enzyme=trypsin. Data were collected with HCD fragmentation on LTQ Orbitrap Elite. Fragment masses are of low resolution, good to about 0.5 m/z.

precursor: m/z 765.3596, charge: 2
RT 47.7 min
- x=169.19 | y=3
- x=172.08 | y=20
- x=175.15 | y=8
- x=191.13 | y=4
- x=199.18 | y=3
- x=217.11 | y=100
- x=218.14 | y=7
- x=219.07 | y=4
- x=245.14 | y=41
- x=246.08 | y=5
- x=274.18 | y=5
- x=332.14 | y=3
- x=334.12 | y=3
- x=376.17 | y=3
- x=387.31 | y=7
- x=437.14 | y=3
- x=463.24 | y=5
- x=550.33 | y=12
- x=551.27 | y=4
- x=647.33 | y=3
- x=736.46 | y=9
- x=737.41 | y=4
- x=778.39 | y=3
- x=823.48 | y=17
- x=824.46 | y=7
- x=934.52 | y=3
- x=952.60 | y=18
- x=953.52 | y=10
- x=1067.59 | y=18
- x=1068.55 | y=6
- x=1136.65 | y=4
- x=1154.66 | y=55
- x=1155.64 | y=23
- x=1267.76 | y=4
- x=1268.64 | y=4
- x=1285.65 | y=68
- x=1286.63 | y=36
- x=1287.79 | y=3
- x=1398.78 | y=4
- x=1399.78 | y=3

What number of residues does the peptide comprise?
12 residues in total.

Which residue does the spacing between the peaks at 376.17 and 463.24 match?
The gap amounts to 87.07; the matching residue is serine (S) at residue mass 87.03.

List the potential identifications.
MIMSDESWYIVR
Confidence: 99%

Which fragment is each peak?
y1+ +R 175.15, y2+ +V 274.18, y3+ +I 387.31, y4+ +Y 550.33, y5+ +W 736.46, y6+ +S 823.48, y7+ +E 952.60, y8+ +D 1067.59, y9+ +S 1154.66, y10+ +M 1285.65, y11+ +I 1398.78, b2+ +MI 245.14, b3+ +M 376.17, b4+ +S 463.24, y7-H2O+ 934.52, y9-H2O+ 1136.65, y10-H2O+ 1267.76, a2+ 217.11, y4+ isotope 551.27, y5+ isotope 737.41, y6+ isotope 824.46, y7+ isotope 953.52, y8+ isotope 1068.55, y9+ isotope 1155.64, y10+ isotope 1286.63, y11+ isotope 1399.78

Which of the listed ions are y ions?
y1, y2, y3, y4, y5, y6, y7, y8, y9, y10 and y11.

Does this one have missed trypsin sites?
No, none.